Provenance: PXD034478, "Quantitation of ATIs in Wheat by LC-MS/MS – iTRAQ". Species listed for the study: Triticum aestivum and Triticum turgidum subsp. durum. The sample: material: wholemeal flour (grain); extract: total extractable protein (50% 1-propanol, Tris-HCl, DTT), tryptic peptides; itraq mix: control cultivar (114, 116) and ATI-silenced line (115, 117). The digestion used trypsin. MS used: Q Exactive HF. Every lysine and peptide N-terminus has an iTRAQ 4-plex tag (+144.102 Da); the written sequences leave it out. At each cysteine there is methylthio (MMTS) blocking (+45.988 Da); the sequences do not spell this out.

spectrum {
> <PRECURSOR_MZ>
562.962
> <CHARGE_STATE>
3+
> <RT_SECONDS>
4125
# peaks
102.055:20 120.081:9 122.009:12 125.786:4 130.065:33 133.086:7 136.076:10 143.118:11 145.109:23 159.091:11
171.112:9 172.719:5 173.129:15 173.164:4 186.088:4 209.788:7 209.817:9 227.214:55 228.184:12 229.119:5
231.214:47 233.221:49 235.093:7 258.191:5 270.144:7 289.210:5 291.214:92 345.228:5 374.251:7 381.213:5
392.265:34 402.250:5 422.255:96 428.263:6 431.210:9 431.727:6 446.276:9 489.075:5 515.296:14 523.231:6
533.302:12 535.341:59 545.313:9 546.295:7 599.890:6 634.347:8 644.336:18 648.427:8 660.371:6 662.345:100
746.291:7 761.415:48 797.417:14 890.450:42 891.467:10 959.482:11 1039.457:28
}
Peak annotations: 291.214 y1 +K | 422.255 y2 +M | 535.341 y3 +L | 648.427 y4 +L | 797.417 y5 +C | 258.191 b1 +L | 345.228 b2 +S | 446.276 b3 +T | 533.302 b4 +S | 662.345 b5 +E | 761.415 b6 +V | 890.450 b7 +E | 1039.457 b8 +C | 428.263 b3-H2O | 515.296 b4-H2O | 644.336 b5-H2O | 229.119 EV internal | 102.055 Imm-E | 145.109 intact tag
Candidate: LSTSEVECLLMK (99%)
Mods: only the fixed ones; Calculated monoisotopic mass: 1685.8646 Da; Matched intensity: 56%; Backbone bonds with an ion: 11 of 11; Neutral mass: 1685.864 Da; Order not shown by the fragments: none